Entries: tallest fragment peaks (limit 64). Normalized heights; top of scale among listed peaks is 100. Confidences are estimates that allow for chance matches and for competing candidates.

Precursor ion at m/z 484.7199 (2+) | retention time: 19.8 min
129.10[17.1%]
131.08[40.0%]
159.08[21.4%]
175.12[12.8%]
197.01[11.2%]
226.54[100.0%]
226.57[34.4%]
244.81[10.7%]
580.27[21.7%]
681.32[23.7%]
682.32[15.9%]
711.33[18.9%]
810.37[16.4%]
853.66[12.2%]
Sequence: SAETFEER
Estimated probability: 0.99
Modifications: none; Error: +0.6 ppm; Share of listed intensity explained: 38%; Bond coverage: 4 of 7; Protein: Small ribosomal subunit protein uS5 (rpsE, A0A832IKC4); Cleavage: one end was not made by the enzyme
Fragment assignments:
a2: 131.08
b2: 159.08
y1: 175.12
y4: 580.27
y5: 681.32
y6: 810.37

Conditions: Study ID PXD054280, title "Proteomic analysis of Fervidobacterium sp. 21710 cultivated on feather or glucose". Cleaved with trypsin. Data were collected on Orbitrap Exploris 480.